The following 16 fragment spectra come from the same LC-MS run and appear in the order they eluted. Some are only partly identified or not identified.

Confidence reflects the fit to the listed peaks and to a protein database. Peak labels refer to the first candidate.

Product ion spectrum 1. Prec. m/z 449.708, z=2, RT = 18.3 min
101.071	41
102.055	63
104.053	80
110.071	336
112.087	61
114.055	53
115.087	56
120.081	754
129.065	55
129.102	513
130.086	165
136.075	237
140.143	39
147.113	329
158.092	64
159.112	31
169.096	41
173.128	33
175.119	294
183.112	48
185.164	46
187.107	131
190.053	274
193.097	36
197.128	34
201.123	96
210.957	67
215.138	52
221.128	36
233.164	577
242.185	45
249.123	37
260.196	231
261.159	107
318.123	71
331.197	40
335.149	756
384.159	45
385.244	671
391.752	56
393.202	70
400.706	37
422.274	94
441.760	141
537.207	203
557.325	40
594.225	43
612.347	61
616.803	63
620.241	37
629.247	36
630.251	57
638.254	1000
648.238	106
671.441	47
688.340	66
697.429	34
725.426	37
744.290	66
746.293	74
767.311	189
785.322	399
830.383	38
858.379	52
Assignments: 175.119 y(1); 335.149 y(2); 537.207 y(4); 638.254 y(5); 785.322 y(6); 261.159 b(2); 158.092 y(1)-NH3; 318.123 y(2)-NH3; 620.241 y(5)-H2O; 767.311 y(6)-H2O; 384.159 y(6)-H2O 2+; 233.164 a(2); 221.128 internal-FT-CO; 249.123 internal-FT; 112.087 imm R-NH3; 120.081 imm F
Candidate sequences:
  IFTSDC(+57.02)R: 0.90
Formula: C37H59N11O13S
Bond coverage: 5 of 6
Observed mass: 897.401 Da

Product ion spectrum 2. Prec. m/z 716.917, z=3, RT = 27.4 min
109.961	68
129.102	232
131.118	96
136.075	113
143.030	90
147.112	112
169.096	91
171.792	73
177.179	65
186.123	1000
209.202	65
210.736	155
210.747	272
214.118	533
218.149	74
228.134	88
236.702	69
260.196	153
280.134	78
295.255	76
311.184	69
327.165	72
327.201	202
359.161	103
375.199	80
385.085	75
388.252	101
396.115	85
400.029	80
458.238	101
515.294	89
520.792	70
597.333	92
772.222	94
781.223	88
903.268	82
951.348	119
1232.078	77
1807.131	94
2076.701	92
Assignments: no assignments
Candidate sequences: no reliable match
Observed mass: 2147.729 Da

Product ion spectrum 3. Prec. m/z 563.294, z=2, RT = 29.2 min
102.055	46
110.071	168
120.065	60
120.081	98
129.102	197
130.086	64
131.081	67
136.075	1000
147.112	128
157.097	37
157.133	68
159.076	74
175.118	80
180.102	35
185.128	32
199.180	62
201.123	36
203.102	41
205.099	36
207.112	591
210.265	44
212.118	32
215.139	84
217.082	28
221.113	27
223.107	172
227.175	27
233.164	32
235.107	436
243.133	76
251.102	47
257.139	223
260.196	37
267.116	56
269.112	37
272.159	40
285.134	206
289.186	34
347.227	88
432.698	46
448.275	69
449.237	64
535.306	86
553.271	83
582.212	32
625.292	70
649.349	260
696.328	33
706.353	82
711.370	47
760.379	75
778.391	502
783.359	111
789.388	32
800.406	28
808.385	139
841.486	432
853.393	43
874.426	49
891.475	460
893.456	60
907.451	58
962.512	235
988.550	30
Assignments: no assignments
Candidate sequences: unidentified
Observed mass: 1124.573 Da

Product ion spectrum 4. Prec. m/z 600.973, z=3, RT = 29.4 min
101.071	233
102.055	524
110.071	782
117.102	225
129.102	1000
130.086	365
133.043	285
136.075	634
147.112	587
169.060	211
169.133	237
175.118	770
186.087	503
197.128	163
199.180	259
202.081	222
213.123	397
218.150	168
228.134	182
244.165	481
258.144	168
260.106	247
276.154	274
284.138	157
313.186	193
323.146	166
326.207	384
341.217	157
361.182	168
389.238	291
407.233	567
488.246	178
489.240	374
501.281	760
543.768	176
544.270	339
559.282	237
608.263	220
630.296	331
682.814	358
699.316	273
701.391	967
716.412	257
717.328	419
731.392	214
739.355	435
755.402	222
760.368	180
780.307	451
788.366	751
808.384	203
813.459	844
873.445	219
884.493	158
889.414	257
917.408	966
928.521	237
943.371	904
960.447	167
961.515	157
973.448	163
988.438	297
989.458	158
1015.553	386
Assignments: no assignments
Candidate sequences: no peptide assigned
Observed mass: 1799.897 Da

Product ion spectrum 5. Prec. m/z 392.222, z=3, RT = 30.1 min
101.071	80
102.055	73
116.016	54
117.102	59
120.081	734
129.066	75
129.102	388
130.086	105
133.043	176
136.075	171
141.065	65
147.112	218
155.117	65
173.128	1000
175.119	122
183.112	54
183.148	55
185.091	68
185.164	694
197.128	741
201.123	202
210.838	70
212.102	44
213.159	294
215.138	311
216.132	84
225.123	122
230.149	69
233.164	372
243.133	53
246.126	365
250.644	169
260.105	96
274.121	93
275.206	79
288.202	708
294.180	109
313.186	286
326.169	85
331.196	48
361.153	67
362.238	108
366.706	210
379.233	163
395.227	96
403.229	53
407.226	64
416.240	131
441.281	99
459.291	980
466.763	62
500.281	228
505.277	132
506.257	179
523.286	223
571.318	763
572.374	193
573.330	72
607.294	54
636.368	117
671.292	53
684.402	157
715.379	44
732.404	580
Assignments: 147.112 y(1); 571.318 y(4); 684.402 y(5); 416.240 y(6) 2+; 466.763 y(7) 2+; 243.133 b(2); 129.102 y(1)-H2O; 130.086 y(1)-NH3; 225.123 b(2)-H2O; 326.169 b(3)-H2O; 506.257 b(8)-NH3 2+; 215.138 a(2); 102.055 imm E; 120.081 imm F
Candidate sequences:
  LETFLRMHK: 0.65
Observed mass: 1173.644 Da

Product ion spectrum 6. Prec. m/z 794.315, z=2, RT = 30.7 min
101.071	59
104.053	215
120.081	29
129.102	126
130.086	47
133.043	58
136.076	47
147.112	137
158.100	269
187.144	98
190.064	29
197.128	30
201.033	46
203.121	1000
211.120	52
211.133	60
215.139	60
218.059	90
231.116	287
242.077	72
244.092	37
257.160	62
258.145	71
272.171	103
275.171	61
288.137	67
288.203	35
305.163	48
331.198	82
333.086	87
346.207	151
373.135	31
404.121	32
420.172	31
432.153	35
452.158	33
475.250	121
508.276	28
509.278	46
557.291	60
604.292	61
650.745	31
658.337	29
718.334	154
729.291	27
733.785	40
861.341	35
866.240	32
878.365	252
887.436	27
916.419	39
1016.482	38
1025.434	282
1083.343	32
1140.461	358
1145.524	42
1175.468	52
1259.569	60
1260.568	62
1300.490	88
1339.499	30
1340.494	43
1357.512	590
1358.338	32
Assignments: no assignments
Candidate sequences: unknown
Observed mass: 1586.615 Da

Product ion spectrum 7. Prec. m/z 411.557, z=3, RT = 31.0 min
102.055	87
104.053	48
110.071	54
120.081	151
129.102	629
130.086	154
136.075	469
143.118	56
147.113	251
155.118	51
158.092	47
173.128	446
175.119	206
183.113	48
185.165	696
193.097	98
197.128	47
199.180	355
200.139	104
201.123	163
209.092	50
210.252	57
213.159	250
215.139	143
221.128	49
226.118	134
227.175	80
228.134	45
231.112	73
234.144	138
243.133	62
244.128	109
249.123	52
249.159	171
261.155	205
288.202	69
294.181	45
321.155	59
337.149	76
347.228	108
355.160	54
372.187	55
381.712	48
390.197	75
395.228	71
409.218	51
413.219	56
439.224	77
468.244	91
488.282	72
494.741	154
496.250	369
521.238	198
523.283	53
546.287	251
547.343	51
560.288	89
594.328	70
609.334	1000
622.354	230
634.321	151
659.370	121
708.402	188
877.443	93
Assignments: no assignments
Candidate sequences: not identified
Observed mass: 1231.649 Da

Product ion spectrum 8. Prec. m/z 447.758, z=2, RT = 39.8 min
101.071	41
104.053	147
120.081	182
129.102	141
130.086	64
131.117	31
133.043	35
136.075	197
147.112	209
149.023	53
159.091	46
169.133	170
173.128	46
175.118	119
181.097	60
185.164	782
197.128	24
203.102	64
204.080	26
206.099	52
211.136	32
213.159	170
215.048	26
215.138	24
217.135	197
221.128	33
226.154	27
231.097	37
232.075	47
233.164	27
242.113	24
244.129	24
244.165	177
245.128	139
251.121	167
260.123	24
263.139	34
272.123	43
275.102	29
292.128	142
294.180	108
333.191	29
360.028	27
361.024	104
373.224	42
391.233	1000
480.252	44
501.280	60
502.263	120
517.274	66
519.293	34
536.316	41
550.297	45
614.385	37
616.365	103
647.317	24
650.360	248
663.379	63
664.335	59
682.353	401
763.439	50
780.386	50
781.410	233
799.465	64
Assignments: 147.112 y(1); 294.180 y(2); 391.233 y(3); 519.293 y(4); 682.353 y(5); 213.159 b(2); 129.102 y(1)-H2O; 130.086 y(1)-NH3; 373.224 y(3)-H2O; 501.280 y(4)-H2O; 502.263 y(4)-NH3; 185.164 a(2); 217.135 internal-PF-CO; 245.128 internal-PF; 263.139 internal-VY; 292.128 internal-YQ; 101.071 imm Q; 120.081 imm F; 136.075 imm Y
Candidate sequences:
  LVYQPFK: 0.98
Formula: C45H67N9O10
Bond coverage: 5 of 6
Observed mass: 893.501 Da

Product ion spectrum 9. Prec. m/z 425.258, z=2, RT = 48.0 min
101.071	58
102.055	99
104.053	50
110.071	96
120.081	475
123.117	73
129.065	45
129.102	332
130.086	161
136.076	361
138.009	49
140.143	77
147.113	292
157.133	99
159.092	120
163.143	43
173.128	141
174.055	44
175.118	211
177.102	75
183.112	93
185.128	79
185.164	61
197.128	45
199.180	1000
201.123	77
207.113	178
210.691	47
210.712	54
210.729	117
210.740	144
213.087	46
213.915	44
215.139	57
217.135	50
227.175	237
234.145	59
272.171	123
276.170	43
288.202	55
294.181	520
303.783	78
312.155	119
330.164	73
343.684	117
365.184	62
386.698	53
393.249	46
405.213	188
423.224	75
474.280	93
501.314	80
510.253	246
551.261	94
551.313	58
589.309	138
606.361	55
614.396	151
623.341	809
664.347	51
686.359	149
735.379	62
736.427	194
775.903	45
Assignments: 147.113 y(1); 294.181 y(2); 423.224 y(3); 510.253 y(4); 623.341 y(5); 736.427 y(6); 227.175 b(2); 129.102 y(1)-H2O; 130.086 y(1)-NH3; 276.170 y(2)-H2O; 405.213 y(3)-H2O; 199.180 a(2); 173.128 internal-LS-CO; 183.112 internal-LS-H2O; 201.123 internal-LS; 312.155 internal-LSE-H2O; 330.164 internal-LSE; 102.055 imm E; 120.081 imm F
Candidate sequences:
  LILSEFK: 0.95
Formula: C41H68N8O11
Bond coverage: 6 of 6
Observed mass: 848.501 Da

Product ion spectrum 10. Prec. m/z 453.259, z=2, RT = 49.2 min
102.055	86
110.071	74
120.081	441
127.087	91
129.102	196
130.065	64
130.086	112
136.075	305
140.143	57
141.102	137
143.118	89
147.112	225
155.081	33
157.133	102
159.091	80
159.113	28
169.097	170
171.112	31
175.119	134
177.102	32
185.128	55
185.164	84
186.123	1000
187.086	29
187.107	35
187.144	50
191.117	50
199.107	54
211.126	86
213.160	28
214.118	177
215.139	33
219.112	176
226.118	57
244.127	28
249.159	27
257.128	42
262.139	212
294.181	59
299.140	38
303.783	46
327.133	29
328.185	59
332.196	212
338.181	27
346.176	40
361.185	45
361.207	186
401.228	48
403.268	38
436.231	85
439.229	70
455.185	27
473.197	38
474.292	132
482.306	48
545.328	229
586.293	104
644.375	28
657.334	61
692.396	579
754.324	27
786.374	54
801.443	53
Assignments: no assignments
Candidate sequences: unassigned
Observed mass: 904.503 Da

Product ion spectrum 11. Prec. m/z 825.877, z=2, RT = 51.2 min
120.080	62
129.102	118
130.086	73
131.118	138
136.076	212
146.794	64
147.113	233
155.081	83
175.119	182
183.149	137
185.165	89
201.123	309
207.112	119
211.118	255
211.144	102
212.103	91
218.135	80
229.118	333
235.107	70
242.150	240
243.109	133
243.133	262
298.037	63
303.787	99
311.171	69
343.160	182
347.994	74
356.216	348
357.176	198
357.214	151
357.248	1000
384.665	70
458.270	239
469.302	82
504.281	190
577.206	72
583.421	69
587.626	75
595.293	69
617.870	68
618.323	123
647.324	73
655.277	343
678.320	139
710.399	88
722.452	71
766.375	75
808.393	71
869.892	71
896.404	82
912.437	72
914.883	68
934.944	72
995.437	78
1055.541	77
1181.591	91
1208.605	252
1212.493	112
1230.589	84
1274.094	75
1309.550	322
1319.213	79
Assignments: 147.113 y(1); 504.281 y(4); 618.323 y(5); 995.437 y(8); 1212.493 y(10); 1309.550 y(11); 655.277 y(11) 2+; 229.118 b(2); 129.102 y(1)-H2O; 130.086 y(1)-NH3; 201.123 a(2); 577.206 internal-PGC(+57.02)FD; 120.080 imm F; 136.076 imm Y
Candidate sequences:
  EVIPGC(+57.02)FDDNPPYK: 0.98
Formula: C74H107N17O24S
Bond coverage: 7 of 13
Observed mass: 1649.739 Da

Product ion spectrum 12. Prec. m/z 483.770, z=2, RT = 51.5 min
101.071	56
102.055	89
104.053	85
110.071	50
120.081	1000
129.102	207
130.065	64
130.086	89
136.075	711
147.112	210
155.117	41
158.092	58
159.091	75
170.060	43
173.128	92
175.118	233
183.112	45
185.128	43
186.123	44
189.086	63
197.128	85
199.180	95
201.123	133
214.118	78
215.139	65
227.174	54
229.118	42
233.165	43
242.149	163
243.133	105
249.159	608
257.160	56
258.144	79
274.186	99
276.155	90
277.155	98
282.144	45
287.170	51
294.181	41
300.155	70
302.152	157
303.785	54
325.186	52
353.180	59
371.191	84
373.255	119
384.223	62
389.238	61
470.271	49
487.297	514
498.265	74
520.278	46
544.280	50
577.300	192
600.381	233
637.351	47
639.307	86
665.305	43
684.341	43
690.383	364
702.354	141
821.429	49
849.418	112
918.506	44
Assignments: 147.112 y(1); 276.155 y(2); 389.238 y(3); 520.278 y(4); 577.300 y(5); 690.383 y(6); 277.155 b(2); 129.102 y(1)-H2O; 130.086 y(1)-NH3; 258.144 y(2)-H2O; 249.159 a(2); 302.152 internal-IGM; 102.055 imm E; 104.053 imm M; 136.075 imm Y
Candidate sequences:
  YIIGMLEK: 0.98
Formula: C45H75N9O12S
Bond coverage: 6 of 7
Observed mass: 965.525 Da

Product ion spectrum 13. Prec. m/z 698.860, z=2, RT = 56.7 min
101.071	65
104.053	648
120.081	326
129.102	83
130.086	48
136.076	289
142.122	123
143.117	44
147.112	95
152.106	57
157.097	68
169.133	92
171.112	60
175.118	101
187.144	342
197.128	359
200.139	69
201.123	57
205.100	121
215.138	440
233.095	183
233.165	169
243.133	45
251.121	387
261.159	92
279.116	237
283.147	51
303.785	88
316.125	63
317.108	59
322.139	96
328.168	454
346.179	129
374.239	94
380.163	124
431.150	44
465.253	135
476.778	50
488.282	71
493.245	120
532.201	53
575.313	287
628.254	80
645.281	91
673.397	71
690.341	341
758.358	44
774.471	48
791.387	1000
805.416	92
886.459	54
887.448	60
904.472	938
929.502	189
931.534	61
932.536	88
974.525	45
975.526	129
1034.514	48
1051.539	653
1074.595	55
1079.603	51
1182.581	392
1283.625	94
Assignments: no assignments
Candidate sequences: none found
Observed mass: 1395.705 Da

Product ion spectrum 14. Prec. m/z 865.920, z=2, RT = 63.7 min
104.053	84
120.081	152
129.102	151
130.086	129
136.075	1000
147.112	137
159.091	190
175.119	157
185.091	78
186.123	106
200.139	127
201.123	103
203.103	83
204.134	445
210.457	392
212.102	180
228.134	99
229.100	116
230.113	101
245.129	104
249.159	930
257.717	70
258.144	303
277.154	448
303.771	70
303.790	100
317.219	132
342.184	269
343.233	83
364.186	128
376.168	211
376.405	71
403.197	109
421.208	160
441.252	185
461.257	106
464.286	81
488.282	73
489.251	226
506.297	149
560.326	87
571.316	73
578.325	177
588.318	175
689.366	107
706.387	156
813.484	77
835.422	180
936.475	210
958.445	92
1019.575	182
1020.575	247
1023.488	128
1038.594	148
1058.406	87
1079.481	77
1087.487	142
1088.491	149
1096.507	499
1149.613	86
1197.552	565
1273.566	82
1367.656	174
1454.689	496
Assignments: no assignments
Candidate sequences: none found
Observed mass: 1729.825 Da

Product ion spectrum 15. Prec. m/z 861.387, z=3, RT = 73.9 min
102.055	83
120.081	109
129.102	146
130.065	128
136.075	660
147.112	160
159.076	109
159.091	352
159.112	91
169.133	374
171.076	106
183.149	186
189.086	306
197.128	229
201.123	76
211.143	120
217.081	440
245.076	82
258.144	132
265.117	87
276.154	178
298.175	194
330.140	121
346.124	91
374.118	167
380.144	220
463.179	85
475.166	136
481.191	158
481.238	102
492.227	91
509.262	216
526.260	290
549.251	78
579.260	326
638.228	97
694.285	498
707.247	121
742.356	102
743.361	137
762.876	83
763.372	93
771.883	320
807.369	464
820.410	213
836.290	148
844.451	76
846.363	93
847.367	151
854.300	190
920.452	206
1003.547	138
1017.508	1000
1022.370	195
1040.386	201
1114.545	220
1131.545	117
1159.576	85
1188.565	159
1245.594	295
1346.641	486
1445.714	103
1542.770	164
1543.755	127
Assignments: no assignments
Candidate sequences: no confident match
Observed mass: 2581.139 Da

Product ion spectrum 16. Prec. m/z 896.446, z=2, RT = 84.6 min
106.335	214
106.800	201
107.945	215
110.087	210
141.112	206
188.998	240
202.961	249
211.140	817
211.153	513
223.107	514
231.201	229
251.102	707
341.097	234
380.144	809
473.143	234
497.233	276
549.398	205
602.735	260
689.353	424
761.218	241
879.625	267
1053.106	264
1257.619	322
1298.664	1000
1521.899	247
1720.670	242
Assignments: no assignments
Candidate sequences: unknown
Observed mass: 1790.877 Da

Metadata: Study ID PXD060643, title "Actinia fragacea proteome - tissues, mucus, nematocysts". Species of origin: Actinia fragacea. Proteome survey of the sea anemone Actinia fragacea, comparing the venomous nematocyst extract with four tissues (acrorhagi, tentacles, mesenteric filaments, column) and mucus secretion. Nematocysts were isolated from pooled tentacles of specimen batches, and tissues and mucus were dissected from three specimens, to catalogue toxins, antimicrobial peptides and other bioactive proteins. The sample: material: nematocysts; extract: SDT buffer protein extract, trypsin digest. The protein sample was treated with trypsin for digestion. The experiment used Q Exactive HF as its mass spectrometer.